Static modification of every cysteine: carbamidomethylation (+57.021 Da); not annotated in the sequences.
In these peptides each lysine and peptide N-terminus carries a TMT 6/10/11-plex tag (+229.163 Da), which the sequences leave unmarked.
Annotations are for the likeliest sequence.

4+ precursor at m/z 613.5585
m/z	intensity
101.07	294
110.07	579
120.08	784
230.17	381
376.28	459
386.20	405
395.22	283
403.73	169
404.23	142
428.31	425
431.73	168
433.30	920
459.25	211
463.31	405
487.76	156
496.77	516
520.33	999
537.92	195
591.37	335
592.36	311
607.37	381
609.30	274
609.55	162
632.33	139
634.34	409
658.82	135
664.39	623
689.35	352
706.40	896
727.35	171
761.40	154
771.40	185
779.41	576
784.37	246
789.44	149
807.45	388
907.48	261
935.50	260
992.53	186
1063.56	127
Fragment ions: 376.28: y1; 463.31: y2; 592.36: y3; 658.82: y9^2; 727.35: y10^2; 784.37: y11^2; 634.34: b3; 771.40: b4; 386.20: b4^2; 632.33: b8^2; 689.35: b9^2; 537.92: b11^3; 609.30: precursor-NH3^4; 101.07: Imm-Q; 110.07: Imm-H; 120.08: Imm-F; 230.17: tag ion; 609.55: precursor-NH3^4 isotope
Putative IDs:
1. QFEHLNHQNPDTFESK, carrying a sodium ion in place of a proton (+21.982 Da) at an undetermined site	90%
From protein: Nucleobindin-2 (Nucb2, Q9JI85)
Position in protein: 138-153

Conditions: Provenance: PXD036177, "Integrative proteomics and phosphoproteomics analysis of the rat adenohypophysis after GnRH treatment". Species sampled: Rattus norvegicus. The peptides result from digestion with trypsin. Setup: Q Exactive HF, HCD.